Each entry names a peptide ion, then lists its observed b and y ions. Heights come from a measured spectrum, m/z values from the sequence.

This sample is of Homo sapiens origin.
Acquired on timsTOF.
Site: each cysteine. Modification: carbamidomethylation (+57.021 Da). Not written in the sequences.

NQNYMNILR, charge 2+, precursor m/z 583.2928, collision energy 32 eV
243.109 27 b2
288.203 58 y2
357.152 36 b3
401.287 16 y3
515.330 25 y4
520.215 26 b4
646.370 49 y5
765.298 17 b6
809.434 59 y6
878.383 26 b7
923.477 100 y7
991.467 26 b8
1051.535 24 y8

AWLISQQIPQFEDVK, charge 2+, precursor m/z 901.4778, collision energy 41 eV
258.124 43 b2
361.208 18 y3
371.208 29 b3
484.292 24 b4
490.251 40 y4
571.324 21 b5
637.319 31 y5
699.382 18 b6
765.378 25 y6
827.441 45 b7
862.430 100 y7
940.525 80 b8
975.515 18 y8
1103.573 18 y9
1165.636 27 b10
1231.632 24 y10
1312.705 13 b11
1318.664 13 y11
1431.748 20 y12
1441.747 12 b12
1544.832 20 y13
1655.843 17 b14

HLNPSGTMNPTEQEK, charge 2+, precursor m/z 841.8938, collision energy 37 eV
251.150 59 b2
365.193 62 b3
533.257 76 y4
549.278 56 b5
707.347 100 b7
731.357 61 y6
952.431 58 b9
1150.531 36 b11
1318.594 25 y12
1432.637 23 y13

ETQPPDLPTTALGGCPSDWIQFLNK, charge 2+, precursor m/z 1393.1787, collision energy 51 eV
521.308 57 y4
649.367 100 y5
668.289 40 b6
762.451 93 y6
781.373 88 b7
1247.642 77 y10

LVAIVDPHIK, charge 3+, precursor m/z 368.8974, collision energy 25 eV
260.197 62 y2
397.256 59 y3
494.309 100 y4
708.404 62 y6
892.525 49 y8

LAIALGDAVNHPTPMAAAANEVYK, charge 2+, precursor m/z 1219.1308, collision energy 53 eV
482.334 100 b5
538.287 74 y4
652.330 60 y5
723.367 56 y6
794.404 44 y7
824.488 94 b9
936.479 60 y9
938.531 69 b10
1075.589 73 b11
1362.672 62 y13

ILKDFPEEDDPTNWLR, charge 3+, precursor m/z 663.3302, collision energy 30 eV
288.203 6 y2
309.186 30 b5^2+
393.716 86 y6^2+
422.234 34 b7^2+
451.230 19 y7^2+
470.297 21 b4
474.282 20 y3
486.755 25 b8^2+
508.743 6 y8^2+
544.269 31 b9^2+
588.325 16 y4
601.782 33 b10^2+
617.366 27 b5
637.786 23 y10^2+
650.309 11 b11^2+
686.312 100 y11^2+
689.373 33 y5
700.833 30 b12^2+
714.419 7 b6
786.426 74 y6
843.461 12 b7
881.408 22 y14^2+
901.453 16 y7
907.436 10 b15^2+
937.950 34 y15^2+
972.504 15 b8
1016.480 9 y8
1087.531 19 b9
1145.522 21 y9
1202.558 15 b10
1274.565 10 y10
1371.618 9 y11
1400.658 6 b12
1633.713 10 y13